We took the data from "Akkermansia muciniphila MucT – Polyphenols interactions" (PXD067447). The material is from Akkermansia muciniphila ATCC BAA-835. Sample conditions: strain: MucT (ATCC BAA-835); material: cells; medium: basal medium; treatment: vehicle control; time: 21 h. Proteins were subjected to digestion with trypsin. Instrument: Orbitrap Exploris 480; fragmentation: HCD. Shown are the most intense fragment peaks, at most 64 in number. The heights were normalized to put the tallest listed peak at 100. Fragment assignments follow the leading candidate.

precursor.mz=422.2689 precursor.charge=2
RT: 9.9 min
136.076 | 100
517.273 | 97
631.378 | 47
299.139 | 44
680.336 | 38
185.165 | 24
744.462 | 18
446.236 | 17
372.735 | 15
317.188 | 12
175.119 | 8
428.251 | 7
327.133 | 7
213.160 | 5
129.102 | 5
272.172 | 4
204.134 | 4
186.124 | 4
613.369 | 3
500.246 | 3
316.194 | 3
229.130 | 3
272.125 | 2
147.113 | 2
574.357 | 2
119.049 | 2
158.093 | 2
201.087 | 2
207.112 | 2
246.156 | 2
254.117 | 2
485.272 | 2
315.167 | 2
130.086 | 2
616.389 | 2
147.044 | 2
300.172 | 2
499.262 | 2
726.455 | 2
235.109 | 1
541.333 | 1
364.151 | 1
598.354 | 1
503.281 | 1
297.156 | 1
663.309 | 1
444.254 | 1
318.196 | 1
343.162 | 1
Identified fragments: 631.38 (y6), 185.17 (a2), 744.46 (y7), 372.74 (y7(2+)), 428.25 (y4-H2O), 213.16 (b2), 129.10 (y1-H2O), 204.13 (y2), 186.12 (y2-H2O), 613.37 (y6-H2O), 316.19 (y6(2+)), 147.11 (y1), 574.36 (y5), 315.17 (GKE internal), 130.09 (y1-NH3), 726.46 (y7-H2O), 297.16 (GKE-H2O internal)
Leading candidate: VLGKELGK [very high]
Modified residues: none; Elemental formula: C38H70N10O11; Monoisotopic mass: 842.5226 Da; Precursor mass error: +0.8 ppm; Source protein: DNA topoisomerase (Amuc_0898, B2UQJ6); Taxon: Akkermansia muciniphila; Order not fixed by the main ion series: K4-L6